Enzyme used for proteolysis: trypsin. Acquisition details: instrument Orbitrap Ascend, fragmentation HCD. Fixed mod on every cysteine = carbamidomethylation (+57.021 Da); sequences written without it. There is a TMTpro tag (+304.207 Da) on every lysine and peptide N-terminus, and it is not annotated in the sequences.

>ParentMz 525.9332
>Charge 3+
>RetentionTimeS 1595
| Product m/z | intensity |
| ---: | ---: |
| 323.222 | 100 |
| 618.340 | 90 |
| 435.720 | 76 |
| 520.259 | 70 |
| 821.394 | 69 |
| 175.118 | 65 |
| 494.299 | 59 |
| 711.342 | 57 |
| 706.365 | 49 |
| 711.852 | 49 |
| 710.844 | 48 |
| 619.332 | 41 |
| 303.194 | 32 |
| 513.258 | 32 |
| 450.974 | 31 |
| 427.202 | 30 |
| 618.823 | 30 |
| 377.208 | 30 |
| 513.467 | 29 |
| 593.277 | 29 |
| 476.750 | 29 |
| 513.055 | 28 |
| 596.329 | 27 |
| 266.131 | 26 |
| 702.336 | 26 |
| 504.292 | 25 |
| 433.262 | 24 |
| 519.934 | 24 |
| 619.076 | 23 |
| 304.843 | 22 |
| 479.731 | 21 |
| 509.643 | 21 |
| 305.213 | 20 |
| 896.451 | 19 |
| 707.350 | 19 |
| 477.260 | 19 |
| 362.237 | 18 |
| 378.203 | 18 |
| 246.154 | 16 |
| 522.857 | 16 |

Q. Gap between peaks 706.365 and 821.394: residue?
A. For a gap of 115.029, the match is aspartate (D), with residue mass 115.027.

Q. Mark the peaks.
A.
175.118 y1 +R
377.208 y3 +TT
593.277 y5 +TD
706.365 y6 +L
821.394 y7 +D
479.731 y8^2 +H
362.237 b1 +G
433.262 b2 +A
618.340 b4 +AN
378.203 b5^2 +H
435.720 b6^2 +D
427.202 b6-NH3^2
519.934 p-H2O^3
520.259 p-NH3^3
305.213 intact tag

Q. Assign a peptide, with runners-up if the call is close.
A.
#1 GAANHDLTDTTR - 99%